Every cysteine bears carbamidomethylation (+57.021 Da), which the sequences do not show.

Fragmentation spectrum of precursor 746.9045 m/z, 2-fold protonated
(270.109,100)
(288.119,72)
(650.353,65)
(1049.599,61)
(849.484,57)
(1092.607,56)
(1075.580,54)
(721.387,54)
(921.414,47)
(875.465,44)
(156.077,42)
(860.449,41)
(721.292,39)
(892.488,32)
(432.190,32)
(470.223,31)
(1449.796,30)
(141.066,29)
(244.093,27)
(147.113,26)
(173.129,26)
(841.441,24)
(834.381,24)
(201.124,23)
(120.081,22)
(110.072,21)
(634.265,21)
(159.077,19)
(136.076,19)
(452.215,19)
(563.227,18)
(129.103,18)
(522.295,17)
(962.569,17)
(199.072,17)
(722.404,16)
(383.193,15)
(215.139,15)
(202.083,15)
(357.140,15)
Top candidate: ASEISIK[+43.0058]AGADFIK
Probability: 0.90
Modified residues: carbamylation on K7
Calculated mass: 1491.7933 Da
Intensity explained: 55%
Bonds covered: 8 of 13
Precursor neutral mass: 1491.794 Da
Order not fixed by the main ion series: A1-S2, S5-I6, G9-A10, D11-I13
Fragment ions:
270.109: b3-H2O
288.119: b3
650.353: y6
1092.607: y10
1075.580: y10-NH3
721.387: y7
875.465: y8-NH3
892.488: y8
470.223: b5-H2O
141.066: b2-H2O
244.093: internal-GAD
147.113: y1
173.129: internal-IS-CO
201.124: internal-IS
120.081: F immonium
159.077: b2
129.103: y1-H2O
522.295: y4
383.193: b4-H2O

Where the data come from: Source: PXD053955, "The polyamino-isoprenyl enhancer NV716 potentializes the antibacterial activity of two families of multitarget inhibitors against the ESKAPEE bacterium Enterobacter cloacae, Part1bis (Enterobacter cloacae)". Source species: Enterobacter cloacae. Sample details: strain: ATCC 23355; material: cell lysate; extract: streptavidin enrichment of click-labelled proteins. Digest: trypsin. The spectra were recorded on Q Exactive Plus. Peaks come from MaxQuant's processed lists, in which most multiply charged fragments are given as 1+.